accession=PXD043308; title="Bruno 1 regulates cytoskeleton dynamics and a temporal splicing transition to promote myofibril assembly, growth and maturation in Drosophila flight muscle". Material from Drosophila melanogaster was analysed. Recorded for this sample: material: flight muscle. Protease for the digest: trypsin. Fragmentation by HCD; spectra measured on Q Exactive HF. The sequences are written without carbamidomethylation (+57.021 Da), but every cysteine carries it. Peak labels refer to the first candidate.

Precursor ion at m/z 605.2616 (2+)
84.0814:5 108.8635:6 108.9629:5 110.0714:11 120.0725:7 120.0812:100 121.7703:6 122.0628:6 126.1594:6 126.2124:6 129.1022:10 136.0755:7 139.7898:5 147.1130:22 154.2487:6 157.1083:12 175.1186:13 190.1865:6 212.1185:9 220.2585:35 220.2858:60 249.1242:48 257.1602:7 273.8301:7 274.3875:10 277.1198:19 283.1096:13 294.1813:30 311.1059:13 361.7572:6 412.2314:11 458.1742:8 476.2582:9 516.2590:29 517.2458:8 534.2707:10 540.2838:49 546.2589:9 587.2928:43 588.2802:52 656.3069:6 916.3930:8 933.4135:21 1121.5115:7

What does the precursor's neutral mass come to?
Neutral mass = 2 × (m/z − 1.00728) = 1208.509 Da.

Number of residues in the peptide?
9 residues long.

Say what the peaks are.
y1 +K 147.1130, y3 +HQ 412.2314, y5 +DE 656.3069, y7 +NY 933.4135, b2 +FE 277.1198, y1-18 129.1022, y2-18 257.1602, y7-17 916.3930, a2 249.1242, Imm-K-17 84.0814, Imm-H 110.0714, Imm-F 120.0812, Imm-Y 136.0755

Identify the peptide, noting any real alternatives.
FENYDEHQK (good)

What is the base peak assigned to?
The peak at m/z 120.0812 comes from Imm-F, that is, the immonium ion of phenylalanine.